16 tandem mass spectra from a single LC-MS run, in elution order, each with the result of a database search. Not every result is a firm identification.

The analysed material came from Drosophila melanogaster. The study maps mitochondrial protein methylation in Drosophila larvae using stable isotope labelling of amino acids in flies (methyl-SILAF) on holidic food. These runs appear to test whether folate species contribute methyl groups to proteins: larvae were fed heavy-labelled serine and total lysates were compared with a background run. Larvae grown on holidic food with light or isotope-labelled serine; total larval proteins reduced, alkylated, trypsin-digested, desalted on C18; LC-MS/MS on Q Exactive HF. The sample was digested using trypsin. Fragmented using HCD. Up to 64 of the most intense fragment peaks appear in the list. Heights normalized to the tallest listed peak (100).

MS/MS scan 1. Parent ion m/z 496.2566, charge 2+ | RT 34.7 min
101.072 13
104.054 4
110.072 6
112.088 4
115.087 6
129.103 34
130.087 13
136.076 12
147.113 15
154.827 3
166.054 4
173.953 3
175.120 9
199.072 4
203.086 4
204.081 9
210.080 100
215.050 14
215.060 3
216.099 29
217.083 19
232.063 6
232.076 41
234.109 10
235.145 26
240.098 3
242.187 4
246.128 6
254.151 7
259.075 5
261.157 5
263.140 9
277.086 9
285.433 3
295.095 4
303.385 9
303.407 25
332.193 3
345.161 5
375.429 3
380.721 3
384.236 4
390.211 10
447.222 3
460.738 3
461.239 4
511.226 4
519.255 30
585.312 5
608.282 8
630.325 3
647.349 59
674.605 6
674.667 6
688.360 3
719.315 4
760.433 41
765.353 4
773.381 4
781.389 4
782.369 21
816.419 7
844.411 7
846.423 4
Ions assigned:
m/z 647.35: y5
m/z 232.08: b2
m/z 760.43: y6
m/z 519.26: y4
m/z 101.07: immonium Q
m/z 390.21: y3
m/z 175.12: y1
m/z 204.08: a2
m/z 345.16: b3
m/z 112.09: immonium R-NH3
m/z 380.72: y6^2+
m/z 630.33: y5-NH3
m/z 460.74: y7^2+
Peptide matches:
  AC(cam)IKESQR (highly likely)
Chemical formula: C39H70N14O14S
Share of listed intensity explained: 31%
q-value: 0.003

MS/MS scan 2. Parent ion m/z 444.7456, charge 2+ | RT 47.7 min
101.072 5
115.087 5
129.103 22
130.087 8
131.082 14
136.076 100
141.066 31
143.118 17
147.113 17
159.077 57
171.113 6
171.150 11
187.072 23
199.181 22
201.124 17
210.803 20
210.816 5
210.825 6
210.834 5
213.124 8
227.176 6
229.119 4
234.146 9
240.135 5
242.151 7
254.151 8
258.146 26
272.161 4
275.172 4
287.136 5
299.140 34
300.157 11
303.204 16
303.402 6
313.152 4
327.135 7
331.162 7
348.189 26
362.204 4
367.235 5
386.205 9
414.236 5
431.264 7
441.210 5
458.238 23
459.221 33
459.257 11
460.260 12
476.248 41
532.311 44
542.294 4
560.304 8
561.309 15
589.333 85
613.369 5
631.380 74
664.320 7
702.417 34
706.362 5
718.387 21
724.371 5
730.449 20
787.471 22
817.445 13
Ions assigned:
m/z 589.33: y5
m/z 159.08: a2
m/z 476.25: y4
m/z 702.42: y6
m/z 459.22: y4-NH3
m/z 187.07: b2
m/z 458.24: y4-H2O
m/z 129.10: y1-H2O
m/z 147.11: y1
m/z 817.45: y7
m/z 300.16: b3
m/z 130.09: y1-NH3
m/z 724.37: b7-H2O
m/z 362.20: y3
m/z 272.16: a3
Peptide matches:
  ADLLNNTK (highly likely)
Chemical formula: C37H65N11O14
Share of listed intensity explained: 34%
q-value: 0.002
Apparently also in the isolation window: TGVVTQGVK, 2+, precursor 444.76. Ions: b3 258.15, y3 303.20, y4 431.26, y5 532.31, y6 631.38, y7 730.45, y8 787.47

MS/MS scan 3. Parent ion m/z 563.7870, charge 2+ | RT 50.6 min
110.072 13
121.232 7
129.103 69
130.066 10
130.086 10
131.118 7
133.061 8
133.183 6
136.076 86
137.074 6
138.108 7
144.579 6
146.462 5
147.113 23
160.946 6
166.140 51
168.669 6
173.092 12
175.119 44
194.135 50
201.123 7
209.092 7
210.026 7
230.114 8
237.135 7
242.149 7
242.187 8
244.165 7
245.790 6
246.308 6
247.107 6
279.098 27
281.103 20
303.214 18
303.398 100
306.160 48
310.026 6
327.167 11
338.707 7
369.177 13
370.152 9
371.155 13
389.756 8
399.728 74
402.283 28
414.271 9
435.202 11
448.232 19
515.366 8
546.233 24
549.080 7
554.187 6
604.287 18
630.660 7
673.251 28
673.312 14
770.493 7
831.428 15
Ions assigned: no assignments
Peptide matches: none found

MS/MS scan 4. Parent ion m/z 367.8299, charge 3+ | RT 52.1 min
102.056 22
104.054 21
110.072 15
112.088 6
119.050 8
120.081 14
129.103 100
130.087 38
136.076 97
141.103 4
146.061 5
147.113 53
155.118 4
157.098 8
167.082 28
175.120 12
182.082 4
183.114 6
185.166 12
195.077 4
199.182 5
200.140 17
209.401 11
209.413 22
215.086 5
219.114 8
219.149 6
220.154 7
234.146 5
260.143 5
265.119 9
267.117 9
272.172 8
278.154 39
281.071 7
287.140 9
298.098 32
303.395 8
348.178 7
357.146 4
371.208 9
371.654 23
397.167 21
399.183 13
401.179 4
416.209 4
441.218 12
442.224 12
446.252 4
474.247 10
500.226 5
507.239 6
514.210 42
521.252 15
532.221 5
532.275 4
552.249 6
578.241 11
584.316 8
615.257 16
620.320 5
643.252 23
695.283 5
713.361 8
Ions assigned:
m/z 129.10: y1-H2O
m/z 136.08: immonium Y
m/z 147.11: y1
m/z 514.21: b4-H2O
m/z 278.15: y2
m/z 130.09: y1-NH3
m/z 643.25: b5-H2O
m/z 102.06: a1
m/z 104.05: immonium M
m/z 399.18: b3-H2O
m/z 441.22: y3
m/z 112.09: immonium R-NH3
m/z 552.25: y4-H2O
m/z 260.14: y2-H2O
m/z 532.22: b4
m/z 401.18: int RDE
Peptide matches:
  EMRDEYMK (highly likely)
Chemical formula: C45H72N12O16S2
Share of listed intensity explained: 51%
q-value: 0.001

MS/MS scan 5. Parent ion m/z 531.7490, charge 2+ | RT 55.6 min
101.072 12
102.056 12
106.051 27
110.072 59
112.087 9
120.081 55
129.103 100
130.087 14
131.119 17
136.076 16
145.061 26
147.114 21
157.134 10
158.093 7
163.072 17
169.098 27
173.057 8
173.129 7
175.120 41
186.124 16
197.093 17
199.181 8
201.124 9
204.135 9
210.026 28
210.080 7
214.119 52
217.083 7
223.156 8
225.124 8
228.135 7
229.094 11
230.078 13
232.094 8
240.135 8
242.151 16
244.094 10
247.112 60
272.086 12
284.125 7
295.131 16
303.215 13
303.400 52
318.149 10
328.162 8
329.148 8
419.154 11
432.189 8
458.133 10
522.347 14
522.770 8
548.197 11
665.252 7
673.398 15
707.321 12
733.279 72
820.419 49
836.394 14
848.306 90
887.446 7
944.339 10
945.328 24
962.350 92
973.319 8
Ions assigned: no assignments
Peptide matches: no peptide assigned

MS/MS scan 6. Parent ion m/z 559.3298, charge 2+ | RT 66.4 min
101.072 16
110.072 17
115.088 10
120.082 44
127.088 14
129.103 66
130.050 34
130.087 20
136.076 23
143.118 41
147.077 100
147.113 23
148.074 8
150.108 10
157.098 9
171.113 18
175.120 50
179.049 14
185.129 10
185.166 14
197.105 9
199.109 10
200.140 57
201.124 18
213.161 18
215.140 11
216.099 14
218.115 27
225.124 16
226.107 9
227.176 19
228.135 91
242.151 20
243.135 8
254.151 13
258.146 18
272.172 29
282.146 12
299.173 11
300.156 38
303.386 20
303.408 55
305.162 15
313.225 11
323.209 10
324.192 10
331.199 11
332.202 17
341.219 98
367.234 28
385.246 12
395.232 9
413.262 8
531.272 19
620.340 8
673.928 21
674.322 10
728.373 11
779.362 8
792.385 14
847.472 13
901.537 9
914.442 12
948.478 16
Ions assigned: no assignments
Peptide matches: unassigned

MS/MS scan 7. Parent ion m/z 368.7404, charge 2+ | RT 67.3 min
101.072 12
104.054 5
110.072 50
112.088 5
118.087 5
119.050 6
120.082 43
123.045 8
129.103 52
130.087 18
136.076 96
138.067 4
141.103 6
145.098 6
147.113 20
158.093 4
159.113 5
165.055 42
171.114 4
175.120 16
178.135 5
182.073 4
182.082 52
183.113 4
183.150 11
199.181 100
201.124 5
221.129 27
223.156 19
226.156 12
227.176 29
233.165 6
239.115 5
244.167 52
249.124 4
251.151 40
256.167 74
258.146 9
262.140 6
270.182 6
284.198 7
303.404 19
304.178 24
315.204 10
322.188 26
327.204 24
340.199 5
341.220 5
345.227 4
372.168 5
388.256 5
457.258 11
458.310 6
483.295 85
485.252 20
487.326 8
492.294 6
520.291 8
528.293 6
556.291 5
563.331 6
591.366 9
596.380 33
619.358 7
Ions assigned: no assignments
Peptide matches: unknown

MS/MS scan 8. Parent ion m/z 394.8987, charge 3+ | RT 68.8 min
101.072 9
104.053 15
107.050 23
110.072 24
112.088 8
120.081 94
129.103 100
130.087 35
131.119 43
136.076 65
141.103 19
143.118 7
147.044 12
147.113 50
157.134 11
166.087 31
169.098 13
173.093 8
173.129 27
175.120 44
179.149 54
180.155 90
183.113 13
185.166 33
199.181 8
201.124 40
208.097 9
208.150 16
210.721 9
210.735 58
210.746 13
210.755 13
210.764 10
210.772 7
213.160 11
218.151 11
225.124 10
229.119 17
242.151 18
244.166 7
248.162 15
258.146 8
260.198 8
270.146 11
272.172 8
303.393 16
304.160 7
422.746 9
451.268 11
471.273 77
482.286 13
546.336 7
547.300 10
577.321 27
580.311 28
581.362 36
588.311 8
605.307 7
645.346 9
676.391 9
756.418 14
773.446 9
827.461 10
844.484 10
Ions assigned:
m/z 471.27: y8^2+
m/z 175.12: y1
m/z 242.15: b2
m/z 104.05: immonium M
m/z 756.42: y6-NH3
m/z 225.12: b2-NH3
m/z 827.46: y7-NH3
m/z 844.48: y7
m/z 773.45: y6
m/z 422.75: y7^2+
m/z 101.07: immonium Q
m/z 112.09: immonium R-NH3
m/z 272.17: y2
Peptide matches:
  LQPATMIRPR (highly likely)
Chemical formula: C51H91N17O13S
Share of listed intensity explained: 17%
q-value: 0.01

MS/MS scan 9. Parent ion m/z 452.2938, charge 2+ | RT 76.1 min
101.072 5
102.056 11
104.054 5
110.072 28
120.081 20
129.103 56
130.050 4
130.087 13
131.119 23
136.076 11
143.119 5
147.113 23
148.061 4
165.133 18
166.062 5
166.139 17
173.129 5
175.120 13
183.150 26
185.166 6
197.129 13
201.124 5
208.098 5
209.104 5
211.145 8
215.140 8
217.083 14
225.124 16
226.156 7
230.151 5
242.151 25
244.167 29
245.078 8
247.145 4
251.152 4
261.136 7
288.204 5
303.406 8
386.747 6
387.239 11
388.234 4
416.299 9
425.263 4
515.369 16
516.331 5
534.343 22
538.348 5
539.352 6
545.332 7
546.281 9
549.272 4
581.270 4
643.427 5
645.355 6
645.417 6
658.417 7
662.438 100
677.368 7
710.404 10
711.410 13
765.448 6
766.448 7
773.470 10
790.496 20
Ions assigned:
m/z 662.44: y5
m/z 129.10: y1-H2O
m/z 242.15: b2
m/z 147.11: y1
m/z 790.50: y6
m/z 120.08: immonium F
m/z 515.37: y4
m/z 225.12: b2-NH3
m/z 130.09: y1-NH3
m/z 387.24: y6-NH3^2+
m/z 773.47: y6-NH3
m/z 416.30: y3
m/z 645.42: y5-NH3
m/z 101.07: immonium Q
m/z 516.33: int FVLR
Peptide matches:
  IQFVLRK (highly likely)
Chemical formula: C43H74N12O9
Share of listed intensity explained: 43%
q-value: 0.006

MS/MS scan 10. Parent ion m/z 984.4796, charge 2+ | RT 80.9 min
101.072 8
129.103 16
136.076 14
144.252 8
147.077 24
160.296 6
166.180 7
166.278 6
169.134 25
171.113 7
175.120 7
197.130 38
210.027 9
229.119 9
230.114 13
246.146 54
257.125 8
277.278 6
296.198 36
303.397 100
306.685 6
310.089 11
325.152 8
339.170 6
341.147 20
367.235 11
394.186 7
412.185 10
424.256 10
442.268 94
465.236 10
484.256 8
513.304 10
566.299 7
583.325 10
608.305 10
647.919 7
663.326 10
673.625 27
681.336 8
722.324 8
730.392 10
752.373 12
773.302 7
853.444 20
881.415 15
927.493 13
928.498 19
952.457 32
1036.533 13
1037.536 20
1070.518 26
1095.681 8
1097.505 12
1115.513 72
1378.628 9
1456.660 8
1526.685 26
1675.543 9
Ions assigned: no assignments
Peptide matches: no peptide assigned

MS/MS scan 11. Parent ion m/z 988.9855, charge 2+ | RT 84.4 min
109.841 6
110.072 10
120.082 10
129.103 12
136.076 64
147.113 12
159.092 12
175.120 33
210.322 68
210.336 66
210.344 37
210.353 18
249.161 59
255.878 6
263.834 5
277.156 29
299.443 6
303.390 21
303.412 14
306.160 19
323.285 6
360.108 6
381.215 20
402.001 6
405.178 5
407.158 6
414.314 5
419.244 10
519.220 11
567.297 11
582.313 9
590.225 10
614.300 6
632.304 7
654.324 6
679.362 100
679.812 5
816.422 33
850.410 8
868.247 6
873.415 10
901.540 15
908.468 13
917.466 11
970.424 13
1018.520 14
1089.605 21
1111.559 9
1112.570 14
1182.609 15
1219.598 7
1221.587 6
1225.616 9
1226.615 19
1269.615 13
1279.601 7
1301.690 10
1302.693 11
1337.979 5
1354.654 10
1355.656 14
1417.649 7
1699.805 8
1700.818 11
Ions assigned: no assignments
Peptide matches: unidentified

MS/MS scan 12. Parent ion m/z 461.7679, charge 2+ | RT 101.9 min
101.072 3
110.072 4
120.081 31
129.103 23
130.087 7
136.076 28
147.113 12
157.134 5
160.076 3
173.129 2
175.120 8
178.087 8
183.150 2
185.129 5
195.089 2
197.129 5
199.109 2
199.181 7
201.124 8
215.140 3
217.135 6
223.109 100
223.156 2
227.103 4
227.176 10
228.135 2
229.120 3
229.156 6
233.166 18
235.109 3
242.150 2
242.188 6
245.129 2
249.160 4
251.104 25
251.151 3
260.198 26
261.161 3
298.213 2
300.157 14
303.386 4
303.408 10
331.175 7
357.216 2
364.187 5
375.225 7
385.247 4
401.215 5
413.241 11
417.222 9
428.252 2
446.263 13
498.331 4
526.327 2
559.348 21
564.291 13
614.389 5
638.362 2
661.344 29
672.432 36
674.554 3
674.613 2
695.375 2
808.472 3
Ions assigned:
m/z 223.11: a2
m/z 672.43: y6
m/z 136.08: immonium Y
m/z 251.10: b2
m/z 129.10: y1-H2O
m/z 559.35: y5
m/z 300.16: int DLA
m/z 446.26: y4
m/z 147.11: y1
m/z 413.24: int IDLA
m/z 227.18: int LI
m/z 201.12: y2-NH3
m/z 199.18: int LI-CO
m/z 130.09: y1-NH3
m/z 157.13: int LA-CO
m/z 364.19: b3
m/z 185.13: int LA
m/z 229.12: int ID
m/z 428.25: y4-H2O
Peptide matches:
  SYLIDLAK (about even)

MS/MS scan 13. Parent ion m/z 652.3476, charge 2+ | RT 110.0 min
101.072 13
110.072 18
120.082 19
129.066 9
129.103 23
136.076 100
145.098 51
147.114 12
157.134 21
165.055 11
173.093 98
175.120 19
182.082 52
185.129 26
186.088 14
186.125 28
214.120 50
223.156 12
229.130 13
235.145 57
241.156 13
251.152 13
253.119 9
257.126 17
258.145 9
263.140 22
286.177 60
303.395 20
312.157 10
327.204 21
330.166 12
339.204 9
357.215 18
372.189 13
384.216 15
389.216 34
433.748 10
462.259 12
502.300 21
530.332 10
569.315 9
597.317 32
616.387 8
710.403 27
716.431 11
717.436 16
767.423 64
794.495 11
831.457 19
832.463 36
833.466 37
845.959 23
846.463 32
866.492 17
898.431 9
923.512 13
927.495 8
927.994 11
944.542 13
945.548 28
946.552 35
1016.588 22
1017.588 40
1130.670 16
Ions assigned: no assignments
Peptide matches: no reliable match
A peptide near this m/z would explain some peaks: TALAIDTIINQK, 2+, precursor 650.88. Ions: y1 147.11, b2 173.09, b3 286.18, b4 357.22, y3 389.22, y4 502.30, y6 716.43, y7 831.46, y8 944.54

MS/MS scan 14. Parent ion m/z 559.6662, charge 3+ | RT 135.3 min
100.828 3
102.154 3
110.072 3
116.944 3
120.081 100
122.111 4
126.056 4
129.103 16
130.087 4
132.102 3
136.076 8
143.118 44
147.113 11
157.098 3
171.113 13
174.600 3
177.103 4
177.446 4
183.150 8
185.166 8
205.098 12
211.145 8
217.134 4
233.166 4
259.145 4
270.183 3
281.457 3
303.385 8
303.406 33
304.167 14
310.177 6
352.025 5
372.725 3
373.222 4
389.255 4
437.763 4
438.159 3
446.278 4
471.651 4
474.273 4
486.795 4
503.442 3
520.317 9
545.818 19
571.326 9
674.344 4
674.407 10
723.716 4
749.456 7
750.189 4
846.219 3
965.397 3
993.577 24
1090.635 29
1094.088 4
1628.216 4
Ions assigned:
m/z 120.08: immonium F
m/z 143.12: a2
m/z 1090.64: y9
m/z 993.58: y8
m/z 545.82: y9^2+
m/z 129.10: y1-H2O
m/z 304.17: int FGV
m/z 171.11: b2
m/z 205.10: int FG
m/z 147.11: y1
m/z 571.33: int PPFTK
m/z 520.32: y4
m/z 183.15: int LP-CO
m/z 136.08: immonium Y
m/z 211.15: int LP
m/z 749.46: y6
m/z 310.18: y2
m/z 130.09: y1-NH3
m/z 474.27: b5
m/z 446.28: a5
m/z 177.10: int FG-CO
m/z 157.10: int GV
m/z 270.18: int GVL
Peptide matches:
  GLFGVLPPFTKPLYK (almost certain)
Chemical formula: C85H129N17O18
Share of listed intensity explained: 69%
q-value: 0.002

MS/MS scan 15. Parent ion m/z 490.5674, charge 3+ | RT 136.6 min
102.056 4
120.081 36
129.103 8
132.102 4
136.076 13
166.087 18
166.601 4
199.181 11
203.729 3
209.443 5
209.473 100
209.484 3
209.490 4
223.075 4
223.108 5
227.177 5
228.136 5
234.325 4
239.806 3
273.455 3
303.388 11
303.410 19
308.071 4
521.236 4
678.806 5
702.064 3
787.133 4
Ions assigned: no assignments
Peptide matches: unidentified

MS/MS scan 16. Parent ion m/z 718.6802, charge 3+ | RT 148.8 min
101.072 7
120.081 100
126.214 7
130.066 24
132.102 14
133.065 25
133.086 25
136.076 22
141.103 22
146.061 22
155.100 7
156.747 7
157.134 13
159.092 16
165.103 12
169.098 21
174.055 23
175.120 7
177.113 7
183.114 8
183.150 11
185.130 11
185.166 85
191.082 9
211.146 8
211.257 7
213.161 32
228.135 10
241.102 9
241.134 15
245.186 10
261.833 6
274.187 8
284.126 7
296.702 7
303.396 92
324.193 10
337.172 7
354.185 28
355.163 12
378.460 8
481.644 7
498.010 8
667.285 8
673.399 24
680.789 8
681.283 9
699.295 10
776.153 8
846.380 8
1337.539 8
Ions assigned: no assignments
Peptide matches: no peptide assigned